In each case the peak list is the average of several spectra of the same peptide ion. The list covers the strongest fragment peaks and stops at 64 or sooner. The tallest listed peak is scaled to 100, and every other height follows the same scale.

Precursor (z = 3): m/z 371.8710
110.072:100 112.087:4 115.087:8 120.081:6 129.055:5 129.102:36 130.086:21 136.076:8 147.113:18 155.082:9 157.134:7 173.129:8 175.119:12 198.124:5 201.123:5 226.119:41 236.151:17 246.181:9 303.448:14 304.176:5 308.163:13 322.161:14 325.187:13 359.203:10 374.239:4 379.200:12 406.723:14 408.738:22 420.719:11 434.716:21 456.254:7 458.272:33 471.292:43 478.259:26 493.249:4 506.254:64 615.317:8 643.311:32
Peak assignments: 110.072 = immonium H | 112.087 = immonium R-NH3 | 120.081 = immonium F | 129.102 = y1-H2O | 130.086 = y1-NH3 | 147.113 = y1 | 198.124 = int PQ-CO | 226.119 = int PQ | 236.151 = y4(2+) | 246.181 = y2 | 304.176 = b2 | 322.161 = b5(2+) | 325.187 = int PQV | 374.239 = y3 | 434.716 = b7(2+) | 471.292 = y4 | 478.259 = a4 | 506.254 = b4 | 615.317 = a5 | 643.311 = b5
Possible identities:
1. RFMAHPQVK (prob. 99%)
Modifications: none
Monoisotopic mass: 1112.5913 Da

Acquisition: Sample origin: Escherichia coli. Fragmentation technique: HCD.